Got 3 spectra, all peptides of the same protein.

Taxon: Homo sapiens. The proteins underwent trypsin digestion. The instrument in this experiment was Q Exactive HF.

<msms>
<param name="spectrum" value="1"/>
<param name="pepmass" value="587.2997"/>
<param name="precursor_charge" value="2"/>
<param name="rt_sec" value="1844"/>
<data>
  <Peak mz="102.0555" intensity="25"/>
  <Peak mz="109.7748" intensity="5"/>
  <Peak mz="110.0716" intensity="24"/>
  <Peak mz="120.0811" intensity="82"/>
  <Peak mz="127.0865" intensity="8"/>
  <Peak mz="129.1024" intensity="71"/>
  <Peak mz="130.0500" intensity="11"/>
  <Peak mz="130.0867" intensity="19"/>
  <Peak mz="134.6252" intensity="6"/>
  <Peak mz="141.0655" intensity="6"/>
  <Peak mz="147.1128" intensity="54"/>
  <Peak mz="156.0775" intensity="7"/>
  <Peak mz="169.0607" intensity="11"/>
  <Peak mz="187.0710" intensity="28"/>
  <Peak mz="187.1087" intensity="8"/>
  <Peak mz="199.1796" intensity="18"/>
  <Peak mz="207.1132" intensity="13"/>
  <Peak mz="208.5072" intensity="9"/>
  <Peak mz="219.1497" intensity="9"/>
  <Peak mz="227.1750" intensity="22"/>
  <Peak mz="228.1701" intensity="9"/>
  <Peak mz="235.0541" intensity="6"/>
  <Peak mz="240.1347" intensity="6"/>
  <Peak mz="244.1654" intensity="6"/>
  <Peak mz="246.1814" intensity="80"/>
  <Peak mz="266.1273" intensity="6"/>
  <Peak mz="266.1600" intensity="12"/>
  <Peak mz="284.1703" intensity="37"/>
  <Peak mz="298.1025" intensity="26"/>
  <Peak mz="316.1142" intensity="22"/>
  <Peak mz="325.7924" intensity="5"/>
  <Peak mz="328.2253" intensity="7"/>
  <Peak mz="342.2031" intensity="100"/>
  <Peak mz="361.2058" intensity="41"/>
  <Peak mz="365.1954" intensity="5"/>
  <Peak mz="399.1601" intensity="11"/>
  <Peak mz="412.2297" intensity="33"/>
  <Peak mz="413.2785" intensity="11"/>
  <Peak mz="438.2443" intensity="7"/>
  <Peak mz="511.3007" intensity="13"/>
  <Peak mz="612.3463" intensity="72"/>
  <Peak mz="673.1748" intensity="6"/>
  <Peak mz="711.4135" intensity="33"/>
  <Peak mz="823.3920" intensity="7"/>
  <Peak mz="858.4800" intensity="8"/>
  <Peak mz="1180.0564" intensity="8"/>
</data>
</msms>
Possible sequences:
1. EGEFVTVGAHK (prob. 99%)
Ions assigned: 102.0555 is a1, 110.0716 is imm. H, 120.0811 is imm. F, 129.1024 is y1-H2O, 130.0867 is y1-NH3, 147.1128 is y1, 169.0607 is b2-H2O, 187.0710 is b2, 266.1600 is y2-H2O, 284.1703 is y2, 298.1025 is b3-H2O, 316.1142 is b3, 365.1954 is internal VGAH, 412.2297 is y4, 511.3007 is y5, 612.3463 is y6, 711.4135 is y7, 858.4800 is y8

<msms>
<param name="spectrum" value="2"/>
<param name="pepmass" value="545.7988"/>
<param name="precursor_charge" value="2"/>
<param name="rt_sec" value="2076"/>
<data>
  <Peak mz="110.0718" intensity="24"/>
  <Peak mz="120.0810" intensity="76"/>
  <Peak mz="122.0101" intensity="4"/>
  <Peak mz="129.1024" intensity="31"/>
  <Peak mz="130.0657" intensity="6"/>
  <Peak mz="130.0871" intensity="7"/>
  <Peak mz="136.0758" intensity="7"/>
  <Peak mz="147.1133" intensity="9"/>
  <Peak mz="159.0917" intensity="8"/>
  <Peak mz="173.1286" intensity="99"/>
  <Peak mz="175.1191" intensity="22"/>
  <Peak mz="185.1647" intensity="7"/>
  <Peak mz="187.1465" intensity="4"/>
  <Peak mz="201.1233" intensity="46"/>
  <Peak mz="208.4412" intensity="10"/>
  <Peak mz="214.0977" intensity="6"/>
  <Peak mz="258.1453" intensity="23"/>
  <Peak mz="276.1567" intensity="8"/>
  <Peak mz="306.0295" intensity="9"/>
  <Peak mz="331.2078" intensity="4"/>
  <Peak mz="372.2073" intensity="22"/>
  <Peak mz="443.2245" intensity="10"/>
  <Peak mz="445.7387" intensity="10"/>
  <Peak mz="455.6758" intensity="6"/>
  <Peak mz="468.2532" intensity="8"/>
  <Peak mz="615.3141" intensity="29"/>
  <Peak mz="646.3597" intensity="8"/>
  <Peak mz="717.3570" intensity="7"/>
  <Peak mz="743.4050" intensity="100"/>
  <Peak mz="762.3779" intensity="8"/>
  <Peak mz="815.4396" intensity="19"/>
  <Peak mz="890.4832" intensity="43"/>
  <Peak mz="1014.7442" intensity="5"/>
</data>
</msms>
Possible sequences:
1. SLFPVRDEK (prob. 99%)
Ions assigned: 120.0810 is imm. F, 129.1024 is y1-H2O, 130.0871 is y1-NH3, 147.1133 is y1, 173.1286 is a2, 201.1233 is b2, 258.1453 is y2-H2O, 276.1567 is y2, 372.2073 is y6++, 445.7387 is y7++, 646.3597 is y5, 743.4050 is y6, 815.4396 is b7, 890.4832 is y7

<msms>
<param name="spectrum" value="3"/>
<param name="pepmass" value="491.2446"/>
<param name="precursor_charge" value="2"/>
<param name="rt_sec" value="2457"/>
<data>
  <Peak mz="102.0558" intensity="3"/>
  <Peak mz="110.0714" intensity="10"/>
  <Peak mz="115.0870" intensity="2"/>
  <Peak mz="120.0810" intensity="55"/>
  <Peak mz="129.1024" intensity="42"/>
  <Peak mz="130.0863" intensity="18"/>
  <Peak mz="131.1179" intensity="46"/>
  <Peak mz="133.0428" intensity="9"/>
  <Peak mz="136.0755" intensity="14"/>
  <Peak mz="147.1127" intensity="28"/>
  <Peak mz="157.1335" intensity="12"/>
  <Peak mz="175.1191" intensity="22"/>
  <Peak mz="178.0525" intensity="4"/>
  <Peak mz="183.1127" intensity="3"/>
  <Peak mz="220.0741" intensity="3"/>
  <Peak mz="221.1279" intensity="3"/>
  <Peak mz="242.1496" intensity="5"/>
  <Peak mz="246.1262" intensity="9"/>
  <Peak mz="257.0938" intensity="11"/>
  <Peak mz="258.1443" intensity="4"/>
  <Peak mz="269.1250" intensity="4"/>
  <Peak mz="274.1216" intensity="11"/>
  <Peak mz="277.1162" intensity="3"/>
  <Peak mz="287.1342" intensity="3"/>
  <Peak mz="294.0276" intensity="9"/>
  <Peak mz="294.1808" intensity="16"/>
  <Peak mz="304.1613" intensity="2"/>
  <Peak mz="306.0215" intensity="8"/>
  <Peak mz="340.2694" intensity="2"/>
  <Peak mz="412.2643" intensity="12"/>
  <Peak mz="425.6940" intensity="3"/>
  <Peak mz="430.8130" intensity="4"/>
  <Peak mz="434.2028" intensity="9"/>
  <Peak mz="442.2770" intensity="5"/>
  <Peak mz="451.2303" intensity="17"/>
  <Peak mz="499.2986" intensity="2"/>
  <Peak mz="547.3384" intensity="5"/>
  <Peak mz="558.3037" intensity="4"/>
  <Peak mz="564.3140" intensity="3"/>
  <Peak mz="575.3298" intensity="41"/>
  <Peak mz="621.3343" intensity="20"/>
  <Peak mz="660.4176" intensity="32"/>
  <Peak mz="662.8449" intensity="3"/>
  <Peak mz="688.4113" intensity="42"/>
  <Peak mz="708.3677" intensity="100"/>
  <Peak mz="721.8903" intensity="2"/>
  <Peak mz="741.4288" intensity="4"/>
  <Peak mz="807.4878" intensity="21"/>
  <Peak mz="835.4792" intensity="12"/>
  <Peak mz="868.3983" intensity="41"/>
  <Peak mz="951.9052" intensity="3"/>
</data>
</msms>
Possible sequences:
1. LC[Carbamidomethyl]SGLFER (prob. 99%)
Ions assigned: 102.0558 is imm. E, 120.0810 is imm. F, 133.0428 is imm. C(cam), 175.1191 is y1, 246.1262 is a2, 258.1443 is internal SGL, 274.1216 is b2, 287.1342 is y2-NH3, 304.1613 is y2, 425.6940 is y7-H2O++, 434.2028 is y3-NH3, 451.2303 is y3, 564.3140 is y4, 621.3343 is y5, 708.3677 is y6, 868.3983 is y7

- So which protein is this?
  Kinesin-like protein KIF13B (KIF13B, Q9NQT8).